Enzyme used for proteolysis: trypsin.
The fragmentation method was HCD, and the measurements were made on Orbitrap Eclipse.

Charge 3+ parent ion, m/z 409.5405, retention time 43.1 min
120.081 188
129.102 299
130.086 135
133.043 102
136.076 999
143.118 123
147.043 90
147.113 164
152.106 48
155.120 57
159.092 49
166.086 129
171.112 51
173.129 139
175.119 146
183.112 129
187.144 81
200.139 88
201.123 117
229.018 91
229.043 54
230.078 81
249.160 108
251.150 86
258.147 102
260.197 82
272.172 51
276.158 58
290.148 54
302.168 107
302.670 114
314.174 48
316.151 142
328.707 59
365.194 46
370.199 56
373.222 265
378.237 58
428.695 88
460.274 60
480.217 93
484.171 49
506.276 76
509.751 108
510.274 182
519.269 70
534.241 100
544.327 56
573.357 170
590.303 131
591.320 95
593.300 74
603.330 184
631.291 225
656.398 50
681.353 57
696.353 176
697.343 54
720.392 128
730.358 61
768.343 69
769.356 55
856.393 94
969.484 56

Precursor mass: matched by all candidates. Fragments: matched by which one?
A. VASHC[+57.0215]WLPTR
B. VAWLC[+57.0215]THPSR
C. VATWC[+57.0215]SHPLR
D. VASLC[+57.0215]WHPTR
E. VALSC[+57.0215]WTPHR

Answer: D
b and y ions matched in the spectrum: 5 for A, 2 for B, 2 for C, 9 for D and 6 for E.

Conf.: secure
Fragment matches:
133.043  immonium C(cam)
143.118  a2
159.092  immonium W
171.112  b2
175.119  y1
258.147  b3
373.222  y3
428.695  y6(2+)
510.274  y4
696.353  y5
856.393  y6
969.484  y7